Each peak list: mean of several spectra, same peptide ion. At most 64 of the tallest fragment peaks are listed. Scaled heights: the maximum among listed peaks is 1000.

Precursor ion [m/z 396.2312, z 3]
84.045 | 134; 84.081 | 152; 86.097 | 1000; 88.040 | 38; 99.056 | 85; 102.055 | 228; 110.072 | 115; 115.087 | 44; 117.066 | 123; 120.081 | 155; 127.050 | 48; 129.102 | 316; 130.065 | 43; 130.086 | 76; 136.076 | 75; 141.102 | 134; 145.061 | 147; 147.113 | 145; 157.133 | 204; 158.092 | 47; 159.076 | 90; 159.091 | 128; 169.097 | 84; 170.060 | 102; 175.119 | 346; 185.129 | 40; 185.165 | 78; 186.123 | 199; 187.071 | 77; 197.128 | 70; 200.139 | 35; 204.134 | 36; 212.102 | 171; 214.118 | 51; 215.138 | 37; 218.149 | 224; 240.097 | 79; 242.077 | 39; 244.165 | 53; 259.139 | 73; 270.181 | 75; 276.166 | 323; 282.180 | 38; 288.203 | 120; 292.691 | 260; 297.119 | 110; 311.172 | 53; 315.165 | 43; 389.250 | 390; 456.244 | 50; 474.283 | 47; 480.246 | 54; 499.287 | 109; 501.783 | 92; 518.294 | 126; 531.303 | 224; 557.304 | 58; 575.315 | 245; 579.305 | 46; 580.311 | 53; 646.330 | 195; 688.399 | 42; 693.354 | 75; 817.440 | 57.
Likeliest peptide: ALK(+57.02)ELGEITR (confidence 50%); (+57.02)-ALKELGEITR (confidence 45%)
Positional isomers that this scan does not fully resolve.
Organism: Escherichia coli
Fragment ions, assuming the first:
y1 175.12
y2 276.17
y3 389.25
y4 518.29
y5 575.32
y6 688.40
y7 817.44
y8++ 501.78
b2 185.13
b4 499.29
y1-NH3 158.09
y2-NH3 259.14
y3-H2O++ 186.12
y5-H2O 557.30
a2 157.13
int GE-CO 159.08
int GE 187.07
int IT-H2O 197.13
int IT 215.14
int K(+57.02)E 315.17
Imm-E-H2O 84.05
Imm-L/I 86.10
Imm-E 102.06

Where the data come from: Sample: Escherichia coli. Frag. method: HCD.